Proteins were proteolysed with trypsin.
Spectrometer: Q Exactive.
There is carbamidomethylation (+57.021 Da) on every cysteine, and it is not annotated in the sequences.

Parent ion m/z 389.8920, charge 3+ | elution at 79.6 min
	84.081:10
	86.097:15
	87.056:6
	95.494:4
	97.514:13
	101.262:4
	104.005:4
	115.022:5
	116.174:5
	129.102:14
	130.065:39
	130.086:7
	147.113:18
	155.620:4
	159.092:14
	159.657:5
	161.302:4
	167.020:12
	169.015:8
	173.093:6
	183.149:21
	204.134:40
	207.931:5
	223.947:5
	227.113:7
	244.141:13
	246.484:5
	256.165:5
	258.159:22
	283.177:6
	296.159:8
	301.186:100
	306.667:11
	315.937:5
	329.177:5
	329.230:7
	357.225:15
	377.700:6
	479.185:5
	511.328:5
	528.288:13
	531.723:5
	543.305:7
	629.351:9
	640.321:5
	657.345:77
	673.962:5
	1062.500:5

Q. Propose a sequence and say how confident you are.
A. SRLWNPIPGK - 0.99

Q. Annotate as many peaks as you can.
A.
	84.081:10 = immonium K-NH3
	86.097:15 = immonium L/I
	87.056:6 = immonium N
	95.494:4 = unassigned
	97.514:13 = unassigned
	101.262:4 = unassigned
	104.005:4 = unassigned
	115.022:5 = unassigned
	116.174:5 = unassigned
	129.102:14 = y1-H2O
	130.065:39 = unassigned
	130.086:7 = y1-NH3
	147.113:18 = y1
	155.620:4 = unassigned
	159.092:14 = immonium W
	159.657:5 = unassigned
	161.302:4 = unassigned
	167.020:12 = unassigned
	169.015:8 = unassigned
	173.093:6 = unassigned
	183.149:21 = unassigned
	204.134:40 = y2
	207.931:5 = unassigned
	223.947:5 = unassigned
	227.113:7 = b2-NH3
	244.141:13 = b2
	246.484:5 = unassigned
	256.165:5 = y5 2+
	258.159:22 = unassigned
	283.177:6 = y3-H2O
	296.159:8 = unassigned
	301.186:100 = y3
	306.667:11 = unassigned
	315.937:5 = unassigned
	329.177:5 = b5 2+
	329.230:7 = a3
	357.225:15 = b3
	377.700:6 = b6 2+
	479.185:5 = unassigned
	511.328:5 = y5
	528.288:13 = unassigned
	531.723:5 = unassigned
	543.305:7 = b4
	629.351:9 = a5
	640.321:5 = b5-NH3
	657.345:77 = b5
	673.962:5 = unassigned
	1062.500:5 = unassigned